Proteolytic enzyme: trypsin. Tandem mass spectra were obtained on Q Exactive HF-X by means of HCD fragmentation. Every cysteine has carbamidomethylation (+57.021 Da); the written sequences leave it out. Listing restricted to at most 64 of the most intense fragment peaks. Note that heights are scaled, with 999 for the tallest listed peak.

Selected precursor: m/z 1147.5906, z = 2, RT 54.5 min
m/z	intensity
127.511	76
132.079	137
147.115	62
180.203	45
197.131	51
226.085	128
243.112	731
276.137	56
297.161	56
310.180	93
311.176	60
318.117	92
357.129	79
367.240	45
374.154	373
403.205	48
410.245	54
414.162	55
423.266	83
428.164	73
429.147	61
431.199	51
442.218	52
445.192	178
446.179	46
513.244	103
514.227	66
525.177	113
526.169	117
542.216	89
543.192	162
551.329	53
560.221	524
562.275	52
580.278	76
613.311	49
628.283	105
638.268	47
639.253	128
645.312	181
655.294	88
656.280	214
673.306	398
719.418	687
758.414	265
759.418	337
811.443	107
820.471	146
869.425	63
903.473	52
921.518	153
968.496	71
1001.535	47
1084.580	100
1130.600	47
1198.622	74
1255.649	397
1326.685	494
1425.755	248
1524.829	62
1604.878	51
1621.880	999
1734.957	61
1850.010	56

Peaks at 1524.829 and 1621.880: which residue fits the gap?
Peak-to-peak difference 97.051; matches proline (P), residue mass 97.053.

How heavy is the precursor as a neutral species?
By the relation M = (m/z − 1.00728) × 2, M is 2293.167 Da.

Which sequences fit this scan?
NQMADLPVVAGNYTTPAQLYK
ID confidence: almost certain
Other contenders: nothing close

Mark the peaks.
1621.88 y15; 243.11 b2; 719.42 y6; 560.22 b5; 1326.69 y12; 673.31 b6; 1255.65 y11; 374.15 b3; 1425.76 y13; 656.28 b6-NH3; 645.31 a6; 445.19 b4; 543.19 b5-NH3; 921.52 y8; 820.47 y7; 226.09 b2-NH3; 811.44 y15++; 1084.58 y9; 310.18 y2; 318.12 MAD internal; 655.29 b6-H2O; 423.27 y3; 357.13 b3-NH3; 1198.62 y10; 428.16 b4-NH3; 968.50 b9; 869.43 b8; 1524.83 y14; 147.12 y1; 1734.96 y16; 1850.01 y17; 297.16 PAQ internal; 410.25 PAQL internal; 551.33 y4; 197.13 PV internal; 431.20 MADL internal; 446.18 QMAD internal; 367.24 PVVA internal

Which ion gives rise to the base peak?
mz=1621.880; ion=y15; description=the last 15 residues (PVVAGNYTTPAQLYK), charge 1+